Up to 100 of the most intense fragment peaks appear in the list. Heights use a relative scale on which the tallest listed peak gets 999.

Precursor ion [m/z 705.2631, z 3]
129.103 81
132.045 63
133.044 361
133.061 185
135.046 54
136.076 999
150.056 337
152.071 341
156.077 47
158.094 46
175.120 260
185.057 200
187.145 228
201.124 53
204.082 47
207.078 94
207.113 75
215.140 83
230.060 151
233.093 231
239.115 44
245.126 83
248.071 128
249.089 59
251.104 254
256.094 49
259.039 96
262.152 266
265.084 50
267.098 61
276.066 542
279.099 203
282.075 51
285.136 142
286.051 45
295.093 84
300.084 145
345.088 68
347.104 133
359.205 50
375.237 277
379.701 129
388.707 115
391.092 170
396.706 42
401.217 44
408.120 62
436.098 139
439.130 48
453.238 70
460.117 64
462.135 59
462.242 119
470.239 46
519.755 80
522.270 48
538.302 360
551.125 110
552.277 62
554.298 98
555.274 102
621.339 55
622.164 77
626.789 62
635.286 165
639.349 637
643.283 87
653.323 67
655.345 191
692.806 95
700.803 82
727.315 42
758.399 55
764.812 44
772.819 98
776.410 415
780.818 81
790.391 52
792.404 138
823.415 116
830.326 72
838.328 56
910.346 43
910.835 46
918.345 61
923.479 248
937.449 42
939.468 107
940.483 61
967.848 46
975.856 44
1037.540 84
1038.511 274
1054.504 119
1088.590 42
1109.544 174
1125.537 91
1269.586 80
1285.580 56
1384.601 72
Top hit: none found

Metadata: Biological source: Homo sapiens. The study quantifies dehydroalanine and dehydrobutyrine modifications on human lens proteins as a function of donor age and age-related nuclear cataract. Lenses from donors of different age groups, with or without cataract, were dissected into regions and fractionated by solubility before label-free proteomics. Conditions of this sample: material: lens fiber cells; extract: urea-insoluble fraction; lens region: inner nucleus. Protein cleavage by trypsin. Mass spectrometer Q Exactive, fragmentation HCD.